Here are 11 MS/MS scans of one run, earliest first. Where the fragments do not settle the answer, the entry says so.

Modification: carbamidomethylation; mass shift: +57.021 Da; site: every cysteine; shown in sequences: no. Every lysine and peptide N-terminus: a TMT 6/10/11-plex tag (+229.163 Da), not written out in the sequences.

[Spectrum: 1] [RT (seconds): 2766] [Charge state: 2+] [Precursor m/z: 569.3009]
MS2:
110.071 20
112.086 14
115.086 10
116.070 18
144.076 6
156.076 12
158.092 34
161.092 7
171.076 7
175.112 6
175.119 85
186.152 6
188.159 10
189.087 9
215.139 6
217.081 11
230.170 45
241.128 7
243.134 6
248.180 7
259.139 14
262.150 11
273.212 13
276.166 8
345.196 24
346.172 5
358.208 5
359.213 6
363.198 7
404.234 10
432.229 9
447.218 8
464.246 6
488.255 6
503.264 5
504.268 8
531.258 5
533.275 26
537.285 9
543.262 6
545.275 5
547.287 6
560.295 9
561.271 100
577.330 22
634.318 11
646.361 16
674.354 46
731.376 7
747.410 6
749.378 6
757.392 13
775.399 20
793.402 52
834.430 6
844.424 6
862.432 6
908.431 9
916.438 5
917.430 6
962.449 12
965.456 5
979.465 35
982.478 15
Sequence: DSEITSTR
Conf.: secure
Alternatives: none found
Modifications: only the fixed ones | Elemental formula: C43[13C]4H81N12[15N]O19 | Theoretical neutral mass: 1136.5876 Da | Error: -0.3 ppm | Order taken from the database: none
Fragment assignments: b3 (561.271) | y1 (175.119) | y7 (793.402) | b4 (674.354) | tag ion (230.170) | y1-17 (158.092) | a3 (533.275) | b1 (345.196) | y5 (577.330) | b5 (775.399) | a4 (646.361) | imm R-17 (112.086) | y2-17 (259.139) | b5-18 (757.392) | int(SE) (217.081) | a2 (404.234) | b2 (432.229) | prec-18^2+ (560.295) | int(TS) (189.087) | y4-17 (447.218) | y2 (276.166) | int(TS-18) (171.076) | int(TS-28) (161.092) | y3 (363.198) | b6 (862.432) | int(EI) (243.134) | b3-18 (543.262) | a5 (747.410) | y4 (464.246) | int(IT) (215.139) | b6-18 (844.424) | y3-17 (346.172)

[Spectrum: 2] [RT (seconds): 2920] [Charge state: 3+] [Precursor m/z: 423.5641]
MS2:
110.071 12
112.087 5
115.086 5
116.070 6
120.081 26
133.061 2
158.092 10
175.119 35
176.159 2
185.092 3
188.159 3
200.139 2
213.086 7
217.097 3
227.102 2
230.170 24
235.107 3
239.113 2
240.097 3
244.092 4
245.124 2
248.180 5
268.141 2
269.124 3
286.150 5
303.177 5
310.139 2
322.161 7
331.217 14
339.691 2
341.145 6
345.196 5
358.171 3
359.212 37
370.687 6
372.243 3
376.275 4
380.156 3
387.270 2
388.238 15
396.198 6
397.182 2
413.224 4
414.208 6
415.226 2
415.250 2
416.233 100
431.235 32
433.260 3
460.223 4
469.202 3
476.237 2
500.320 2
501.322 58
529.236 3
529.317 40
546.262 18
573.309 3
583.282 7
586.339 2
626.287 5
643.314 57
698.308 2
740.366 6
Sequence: EGIPPDQQR
Conf.: secure
Alternatives: none found
Modifications: only the fixed ones | Elemental formula: C51[13C]4H90N15[15N]O18 | Theoretical neutral mass: 1267.6724 Da | Error: -1.5 ppm | Order taken from the database: none
Fragment assignments: b2 (416.233) | a3 (501.322) | y5 (643.314) | b3 (529.317) | b1 (359.212) | y1 (175.119) | y3 (431.235) | tag ion (230.170) | y4 (546.262) | a2 (388.238) | a1 (331.217) | y1-17 (158.092) | y5^2+ (322.161) | int(PD) (213.086) | int(PDQ) (341.145) | y6 (740.366) | y6^2+ (370.687) | y3-17 (414.208) | y2-17 (286.150) | y5-17 (626.287) | imm R-17 (112.087) | y2 (303.177) | int(DQ) (244.092) | y3-18 (413.224) | int(PD-28) (185.092) | y4-17 (529.236) | int(PDQQ) (469.202) | int(PPD) (310.139)

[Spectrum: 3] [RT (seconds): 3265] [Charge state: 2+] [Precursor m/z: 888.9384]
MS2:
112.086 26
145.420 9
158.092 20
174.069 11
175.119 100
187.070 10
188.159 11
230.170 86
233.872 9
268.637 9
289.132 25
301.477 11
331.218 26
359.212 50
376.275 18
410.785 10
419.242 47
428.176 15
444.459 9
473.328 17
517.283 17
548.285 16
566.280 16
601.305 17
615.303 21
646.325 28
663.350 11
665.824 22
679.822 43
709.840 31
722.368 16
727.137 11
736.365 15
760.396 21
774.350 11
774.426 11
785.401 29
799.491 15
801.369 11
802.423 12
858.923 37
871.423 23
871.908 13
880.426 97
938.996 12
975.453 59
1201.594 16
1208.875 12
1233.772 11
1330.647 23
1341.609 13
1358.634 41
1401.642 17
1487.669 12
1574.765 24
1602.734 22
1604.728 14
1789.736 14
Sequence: ETGERPSNEEIMR
Conf.: secure
Alternatives: none found
Modifications: only the fixed ones | Elemental formula: C69[13C]4H122N21[15N]O27S | Theoretical neutral mass: 1775.8675 Da | Error: -3.0 ppm | Order taken from the database: T2-G3, P6-E9
Fragment assignments: y1 (175.119) | prec-17^2+ (880.426) | tag ion (230.170) | y8 (975.453) | b1 (359.212) | y3 (419.242) | b10^2+ (679.822) | b10 (1358.634) | y12^2+ (709.840) | b5-17 (785.401) | b4 (646.325) | imm R-17 (112.086) | a1 (331.218) | y2-17 (289.132) | a10 (1330.647) | b9^2+ (615.303) | y1-17 (158.092) | b3 (517.283) | y12-17 (1401.642) | y4 (548.285) | y9^2+ (566.280) | int(PSNE) (428.176) | b11^2+ (736.365) | b10-17 (1341.609) | b5 (802.423) | y6-17 (774.350) | a5 (774.426) | int(GE) (187.070)

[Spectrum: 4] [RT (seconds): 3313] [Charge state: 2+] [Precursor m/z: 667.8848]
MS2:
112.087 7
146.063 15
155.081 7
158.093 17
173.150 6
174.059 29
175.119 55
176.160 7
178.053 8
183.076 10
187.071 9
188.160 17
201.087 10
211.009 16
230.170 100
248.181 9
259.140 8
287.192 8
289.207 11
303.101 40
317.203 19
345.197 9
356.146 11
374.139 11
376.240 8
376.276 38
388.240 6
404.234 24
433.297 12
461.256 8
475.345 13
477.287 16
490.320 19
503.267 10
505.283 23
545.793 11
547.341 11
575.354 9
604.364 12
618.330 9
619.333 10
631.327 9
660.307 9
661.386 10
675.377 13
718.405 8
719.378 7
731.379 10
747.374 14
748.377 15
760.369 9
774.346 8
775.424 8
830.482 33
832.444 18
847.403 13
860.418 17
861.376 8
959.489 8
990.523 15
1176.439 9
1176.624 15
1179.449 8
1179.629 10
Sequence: SSTPEEVK
Conf.: favoured
Alternatives: none found
Fragment assignments: tag ion (230.170) | y1 (376.276) | y5 (830.482) | b2 (404.234) | b3 (505.283) | b1 (317.203) | b6 (860.418) | a3 (477.287) | y2 (475.345) | a1 (289.207) | int(PEE) (356.146) | b5 (731.379) | a2 (376.240) | b7 (959.489)

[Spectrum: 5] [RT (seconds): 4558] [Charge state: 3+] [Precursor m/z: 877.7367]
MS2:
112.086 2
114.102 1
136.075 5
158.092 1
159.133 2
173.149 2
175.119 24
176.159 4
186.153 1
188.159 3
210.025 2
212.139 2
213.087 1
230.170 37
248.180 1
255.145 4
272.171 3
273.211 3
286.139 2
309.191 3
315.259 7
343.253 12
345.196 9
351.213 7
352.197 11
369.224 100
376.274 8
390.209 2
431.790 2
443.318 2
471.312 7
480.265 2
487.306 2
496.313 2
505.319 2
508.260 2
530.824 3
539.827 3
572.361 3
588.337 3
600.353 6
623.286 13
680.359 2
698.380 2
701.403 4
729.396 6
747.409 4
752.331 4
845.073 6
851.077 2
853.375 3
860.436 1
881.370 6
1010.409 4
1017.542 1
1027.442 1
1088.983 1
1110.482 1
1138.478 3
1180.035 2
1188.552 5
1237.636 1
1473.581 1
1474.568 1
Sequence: DYDEEEQGYDS(+79.97)EKEK
Conf.: secure
Alternatives: none found
Modifications: phosphorylation on S11 | Elemental formula: C101[13C]12H171N21[15N]3O45P | Theoretical neutral mass: 2630.1881 Da | Error: +0.1 ppm | Order taken from the database: G8-D10
Fragment assignments: tag ion (230.170) | b3 (623.286) | b1 (345.196) | y1 (376.274) | b5 (881.370) | prec-98^3+ (845.073) | imm Y (136.075) | b6 (1010.409) | b4 (752.331) | y5-98^2+ (530.824) | a5 (853.375) | b7 (1138.478) | y6-98^2+ (588.337) | y8-98^2+ (698.380) | a2 (480.265) | y2 (505.319) | y2-18 (487.306) | y3^2+ (431.790) | b2 (508.260) | y4^2+ (496.313) | a7 (1110.482) | b10 (1473.581)

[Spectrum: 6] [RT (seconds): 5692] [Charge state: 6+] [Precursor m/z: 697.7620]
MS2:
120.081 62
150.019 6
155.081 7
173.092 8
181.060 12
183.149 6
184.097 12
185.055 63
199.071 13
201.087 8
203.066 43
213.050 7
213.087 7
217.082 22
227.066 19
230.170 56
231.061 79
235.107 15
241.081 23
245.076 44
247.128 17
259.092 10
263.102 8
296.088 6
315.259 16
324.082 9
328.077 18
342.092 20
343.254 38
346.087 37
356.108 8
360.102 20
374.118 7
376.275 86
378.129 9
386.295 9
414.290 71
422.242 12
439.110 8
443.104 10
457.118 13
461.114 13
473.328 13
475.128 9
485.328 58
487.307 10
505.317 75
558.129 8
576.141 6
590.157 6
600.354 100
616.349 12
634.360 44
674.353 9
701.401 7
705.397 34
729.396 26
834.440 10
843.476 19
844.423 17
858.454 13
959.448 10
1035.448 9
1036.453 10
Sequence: LAADEDDDDDDEEDDDEDDDDDDFDDEEAEEK
Conf.: probable
Alternatives: none found
Modifications: only the fixed ones | Elemental formula: C158[13C]8H235N35[15N]2O89 | Theoretical neutral mass: 4180.5209 Da | Error: +1.8 ppm | Order taken from the database: D8-E27
Fragment assignments: b4 (600.354) | y1 (376.275) | int(DD) (231.061) | y2 (505.317) | b2 (414.290) | imm F (120.081) | b3 (485.328) | tag ion (230.170) | int(DE) (245.076) | y3 (634.360) | int(DD-28) (203.066) | b1 (343.254) | int(DDD) (346.087) | y4 (705.397) | b5 (729.396) | int(EE-18) (241.081) | int(DE-28) (217.082) | int(DED-18) (342.092) | int(DED) (360.102) | int(DE-18) (227.066) | b6 (844.423) | a1 (315.259) | int(DF-28) (235.107) | int(DDDD) (461.114) | y3-18 (616.349) | y2-18 (487.307) | y5 (834.440) | int(EE) (259.092) | b7 (959.448) | int(DDF) (378.129) | a2 (386.295) | int(DEDD) (475.128) | int(DF) (263.102) | int(DEE-18) (356.108) | int(EA) (201.087) | int(EA-28) (173.092) | a5 (701.401) | int(DEE) (374.118)

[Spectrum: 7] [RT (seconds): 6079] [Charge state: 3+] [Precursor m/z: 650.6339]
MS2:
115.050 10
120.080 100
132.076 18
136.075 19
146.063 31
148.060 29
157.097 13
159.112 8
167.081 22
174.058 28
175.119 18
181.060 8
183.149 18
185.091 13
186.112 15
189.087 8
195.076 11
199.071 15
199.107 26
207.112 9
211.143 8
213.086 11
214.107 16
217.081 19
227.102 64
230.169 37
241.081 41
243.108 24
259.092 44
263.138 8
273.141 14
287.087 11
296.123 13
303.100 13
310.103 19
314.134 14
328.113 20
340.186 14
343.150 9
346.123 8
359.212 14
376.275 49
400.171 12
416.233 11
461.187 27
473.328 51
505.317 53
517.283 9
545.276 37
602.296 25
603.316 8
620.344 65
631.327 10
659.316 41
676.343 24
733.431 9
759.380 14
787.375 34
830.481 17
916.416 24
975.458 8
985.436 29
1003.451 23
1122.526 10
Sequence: EGEGGQESFPELPSEE
Conf.: secure
Alternatives: none found
Modifications: only the fixed ones | Elemental formula: C80[13C]4H125N18[15N]O34 | Theoretical neutral mass: 1948.8741 Da | Error: +3.0 ppm | Order taken from the database: F9-L12, P13-E15
Fragment assignments: imm F (120.080) | y2-18 (259.092) | b5 (659.316) | tag ion (230.169) | b3 (545.276) | b6 (787.375) | y1 (148.060) | b8-18 (985.436) | y4 (461.187) | b4 (602.296) | int(GGQ) (243.108) | b7 (916.416) | b8 (1003.451) | a6 (759.380) | int(PEL) (340.186) | int(PSE) (314.134) | b1 (359.212) | int(PSE-18) (296.123) | b2 (416.233) | a5 (631.327) | a3 (517.283) | y3-18 (346.123) | a8 (975.458)

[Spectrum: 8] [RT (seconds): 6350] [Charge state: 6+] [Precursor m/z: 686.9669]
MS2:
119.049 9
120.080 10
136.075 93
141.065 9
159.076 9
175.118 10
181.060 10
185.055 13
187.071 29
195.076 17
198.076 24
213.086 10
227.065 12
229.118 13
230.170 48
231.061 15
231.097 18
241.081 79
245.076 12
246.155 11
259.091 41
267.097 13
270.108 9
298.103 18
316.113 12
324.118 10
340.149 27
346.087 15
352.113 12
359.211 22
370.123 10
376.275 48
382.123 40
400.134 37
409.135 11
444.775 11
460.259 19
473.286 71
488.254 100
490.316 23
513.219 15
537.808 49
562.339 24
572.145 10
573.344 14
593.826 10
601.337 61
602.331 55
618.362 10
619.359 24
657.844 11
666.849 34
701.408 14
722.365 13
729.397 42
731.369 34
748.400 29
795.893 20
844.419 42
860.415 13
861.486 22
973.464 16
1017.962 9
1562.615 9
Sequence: EEIQDEEDDDDYVEEGEEEEEEEEGGLRGEK
Conf.: secure
Alternatives: none found
Modifications: only the fixed ones | Elemental formula: C162[13C]8H256N38[15N]2O78 | Theoretical neutral mass: 4115.7504 Da | Error: +1.8 ppm | Order taken from the database: E7-D11, Y12-E15, G16-E18, G26-R28, G29-E30
Fragment assignments: b2 (488.254) | imm Y (136.075) | int(EE-18) (241.081) | y7^2+ (473.286) | b3 (601.337) | y9^2+ (602.331) | y8^2+ (537.808) | y1 (376.275) | tag ion (230.170) | b4 (729.397) | b5 (844.419) | int(EE) (259.091) | y11^2+ (731.369) | y10^2+ (666.849) | int(EG) (187.071) | y3 (562.339) | b1 (359.211) | y12^2+ (795.893) | a2 (460.259) | int(EE-28) (231.097) | int(EEG-18) (298.103) | b6 (973.464) | int(DD) (231.061) | int(DDD) (346.087) | a3 (573.344) | y4-17 (701.408) | y11-18^2+ (722.365) | int(VE) (229.118) | y13^2+ (860.415) | int(DE) (245.076) | int(EEG) (316.113) | int(DE-18) (227.065) | y6^2+ (444.775) | y10-18^2+ (657.844) | int(EG-28) (159.076) | y16^2+ (1017.962) | b11 (1562.615)

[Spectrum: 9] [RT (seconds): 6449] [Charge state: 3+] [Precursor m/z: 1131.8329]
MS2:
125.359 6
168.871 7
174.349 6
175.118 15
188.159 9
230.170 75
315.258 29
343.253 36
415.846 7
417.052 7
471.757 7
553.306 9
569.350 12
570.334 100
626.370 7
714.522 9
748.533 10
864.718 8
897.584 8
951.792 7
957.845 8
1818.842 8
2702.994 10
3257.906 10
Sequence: LPEGPVDS(+79.97)EDDEEEDEEIDRTDPLQGR
Conf.: uncertain
Alternatives: none found
Fragment assignments: y5 (570.334) | tag ion (230.170) | b1 (343.253) | a1 (315.258) | y1 (175.118) | b3 (569.350) | y5-17 (553.306) | y8^2+ (471.757) | b4 (626.370)

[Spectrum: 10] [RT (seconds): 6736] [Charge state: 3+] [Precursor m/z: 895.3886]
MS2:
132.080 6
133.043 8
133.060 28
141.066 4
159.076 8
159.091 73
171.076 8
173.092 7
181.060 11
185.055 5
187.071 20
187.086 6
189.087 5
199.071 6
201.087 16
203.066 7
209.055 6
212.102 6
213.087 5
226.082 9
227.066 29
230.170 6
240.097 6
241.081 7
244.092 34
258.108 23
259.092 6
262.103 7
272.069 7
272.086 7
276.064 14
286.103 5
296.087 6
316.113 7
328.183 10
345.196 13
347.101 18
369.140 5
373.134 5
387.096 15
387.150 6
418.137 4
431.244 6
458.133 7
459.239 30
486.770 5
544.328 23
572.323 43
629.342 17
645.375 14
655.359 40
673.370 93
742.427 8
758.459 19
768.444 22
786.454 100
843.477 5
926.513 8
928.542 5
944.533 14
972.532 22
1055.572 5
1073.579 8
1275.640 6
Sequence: DNLTLWTSDSAGEECDAAEGAEN
Conf.: probable
Alternatives: none found
Modifications: only the fixed ones | Elemental formula: C106[13C]4H167N28[15N]O47S | Theoretical neutral mass: 2683.1394 Da | Error: +1.7 ppm | Order taken from the database: S8-D9, S10-A21
Fragment assignments: b5 (786.454) | b4 (673.370) | imm W (159.091) | b3 (572.323) | b4-18 (655.359) | y2-18 (244.092) | b2 (459.239) | y1 (133.060) | int(AGE) (258.108) | a3 (544.328) | b6 (972.532) | b5-18 (768.444) | int(GE) (187.071) | a5 (758.459) | int(CDA) (347.101) | int(AE) (201.087) | a6 (944.533) | int(CD) (276.064) | a4 (645.375) | b1 (345.196) | b7 (1073.579) | imm C(cam) (133.043) | int(SA) (159.076) | int(TS-18) (171.076) | int(AE-28) (173.092) | int(EE-18) (241.081) | y3-17 (316.113) | y2 (262.103) | int(SD) (203.066) | a2 (431.244) | int(AGE-18) (240.097) | int(AGEE) (387.150) | b9 (1275.640) | int(EE) (259.092) | tag ion (230.170) | int(SD-18) (185.055) | y4-17 (373.134) | b7-18 (1055.572) | int(TS) (189.087) | int(CDAA) (418.137) | int(SA-18) (141.066)

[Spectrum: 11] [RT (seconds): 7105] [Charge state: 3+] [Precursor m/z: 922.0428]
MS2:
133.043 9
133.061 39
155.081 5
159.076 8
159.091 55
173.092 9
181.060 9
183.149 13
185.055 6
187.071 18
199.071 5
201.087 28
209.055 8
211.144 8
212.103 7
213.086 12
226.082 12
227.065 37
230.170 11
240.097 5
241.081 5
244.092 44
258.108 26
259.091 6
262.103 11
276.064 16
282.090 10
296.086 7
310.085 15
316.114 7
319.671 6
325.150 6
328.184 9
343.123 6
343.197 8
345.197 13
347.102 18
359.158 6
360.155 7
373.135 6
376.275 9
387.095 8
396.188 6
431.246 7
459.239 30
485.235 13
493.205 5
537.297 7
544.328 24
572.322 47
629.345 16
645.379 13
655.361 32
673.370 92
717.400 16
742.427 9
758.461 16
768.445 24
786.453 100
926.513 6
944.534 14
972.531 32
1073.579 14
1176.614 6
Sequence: DNLTLWTS(+79.97)DSAGEECDAAEGAEN
Conf.: uncertain
Alternatives: DNLTLWTSDS(+79.97)AGEECDAAEGAEN (uncertain)
Fragment assignments for the leading candidate: b5 (786.453) | b4 (673.370) | imm W (159.091) | b3 (572.322) | y2-18 (244.092) | y1 (133.061) | b6 (972.531) | b4-18 (655.361) | b2 (459.239) | int(AE) (201.087) | int(AGE) (258.108) | a3 (544.328) | b5-18 (768.445) | int(GE) (187.071) | int(CDA) (347.102) | a5 (758.461) | int(CD) (276.064) | a6 (944.534) | b7 (1073.579) | a4 (645.379) | b1 (345.197) | tag ion (230.170) | y2 (262.103) | int(AE-28) (173.092) | imm C(cam) (133.043) | int(SA) (159.076) | y3-17 (316.114) | a2 (431.246) | y4-17 (373.135) | int(EE) (259.091) | int(EE-18) (241.081) | int(AGE-18) (240.097)

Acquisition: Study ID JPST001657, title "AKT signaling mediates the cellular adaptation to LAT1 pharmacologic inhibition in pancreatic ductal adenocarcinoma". Sample from Homo sapiens. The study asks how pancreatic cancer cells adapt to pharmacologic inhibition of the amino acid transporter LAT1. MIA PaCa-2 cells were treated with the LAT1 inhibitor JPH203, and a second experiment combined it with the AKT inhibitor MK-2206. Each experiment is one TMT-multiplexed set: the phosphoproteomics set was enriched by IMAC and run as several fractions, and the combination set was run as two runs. Protease for the digest: trypsin. The instrument was Q Exactive.